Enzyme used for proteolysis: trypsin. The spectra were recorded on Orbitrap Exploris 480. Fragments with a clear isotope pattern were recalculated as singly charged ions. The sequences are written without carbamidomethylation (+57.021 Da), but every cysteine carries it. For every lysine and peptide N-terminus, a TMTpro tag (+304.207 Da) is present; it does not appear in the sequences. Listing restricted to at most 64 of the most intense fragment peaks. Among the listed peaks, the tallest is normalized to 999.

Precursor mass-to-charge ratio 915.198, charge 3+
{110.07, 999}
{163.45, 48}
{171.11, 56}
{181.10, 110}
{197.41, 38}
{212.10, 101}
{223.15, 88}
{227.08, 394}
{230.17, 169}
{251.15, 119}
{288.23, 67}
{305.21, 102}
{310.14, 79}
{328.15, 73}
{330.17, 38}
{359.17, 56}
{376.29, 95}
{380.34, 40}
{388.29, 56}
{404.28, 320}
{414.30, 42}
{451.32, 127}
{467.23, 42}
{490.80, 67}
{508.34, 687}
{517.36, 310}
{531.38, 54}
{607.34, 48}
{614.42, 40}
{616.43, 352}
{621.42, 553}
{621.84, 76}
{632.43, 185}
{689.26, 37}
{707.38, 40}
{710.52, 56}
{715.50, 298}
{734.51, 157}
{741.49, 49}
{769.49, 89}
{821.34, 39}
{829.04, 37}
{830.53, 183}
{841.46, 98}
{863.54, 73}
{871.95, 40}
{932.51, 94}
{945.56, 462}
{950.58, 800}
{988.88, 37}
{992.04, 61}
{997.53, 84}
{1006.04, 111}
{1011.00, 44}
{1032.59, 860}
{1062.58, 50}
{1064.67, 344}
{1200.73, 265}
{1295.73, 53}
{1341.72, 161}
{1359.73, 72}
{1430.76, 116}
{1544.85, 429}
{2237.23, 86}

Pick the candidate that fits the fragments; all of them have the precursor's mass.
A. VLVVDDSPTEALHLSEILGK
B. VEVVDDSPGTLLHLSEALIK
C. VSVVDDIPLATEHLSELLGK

A, which is VLVVDDSPTEALHLSEILGK.

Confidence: high, 99%
Interpreted peaks: 451.32 = y1, 508.34 = y2, 621.42 = y3, 734.51 = y4, 863.54 = y5, 950.58 = y6, 1200.73 = y8, 404.28 = b1, 517.36 = b2, 616.43 = b3, 715.50 = b4, 830.53 = b5, 945.56 = b6, 1032.59 = b7, 1359.73 = b10, 1430.76 = b11, 1006.04 = y16-H2O²⁺, 1341.72 = b10-H2O, 376.29 = a1, 171.11 = LG internal, 223.15 = LH-CO internal, 251.15 = LH internal, 310.14 = PTE-H2O internal, 328.15 = PTE internal, 330.17 = LSE internal, 467.23 = HLSE internal, 110.07 = immonium H, 305.21 = tag ion